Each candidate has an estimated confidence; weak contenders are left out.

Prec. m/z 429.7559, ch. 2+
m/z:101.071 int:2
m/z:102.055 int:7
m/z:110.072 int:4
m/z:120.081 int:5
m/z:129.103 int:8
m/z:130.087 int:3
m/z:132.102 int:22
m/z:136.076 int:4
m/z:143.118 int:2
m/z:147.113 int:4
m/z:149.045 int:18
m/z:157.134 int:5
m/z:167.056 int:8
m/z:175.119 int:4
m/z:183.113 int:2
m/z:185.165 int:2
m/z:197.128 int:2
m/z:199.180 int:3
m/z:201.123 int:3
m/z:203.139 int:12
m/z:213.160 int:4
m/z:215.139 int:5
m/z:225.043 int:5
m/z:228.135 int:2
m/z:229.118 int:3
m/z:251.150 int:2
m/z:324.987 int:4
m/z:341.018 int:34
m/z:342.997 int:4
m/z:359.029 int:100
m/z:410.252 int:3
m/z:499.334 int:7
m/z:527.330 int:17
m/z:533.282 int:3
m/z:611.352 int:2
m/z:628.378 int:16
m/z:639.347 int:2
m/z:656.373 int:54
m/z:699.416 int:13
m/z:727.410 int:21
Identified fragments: 132.102 -> y1, 203.139 -> y2, 527.330 -> b5, 656.373 -> b6, 727.410 -> b7, 639.347 -> b6-NH3, 499.334 -> a5, 628.378 -> a6, 699.416 -> a7, 102.055 -> Imm-E
Proposed sequence: RVSAIEAL - likely, 80%; something else - long shot, 20%
Observed mass: 857.497 Da

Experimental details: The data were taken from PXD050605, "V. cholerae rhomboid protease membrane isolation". The sample was prepared from Vibrio cholerae O1 biovar El Tor str. N16961. Experimental condition: strain: N16961; material: membrane fraction; fraction: gel band 10. The peptides come from proteins digested with trypsin. The spectra were recorded on Orbitrap Fusion Lumos.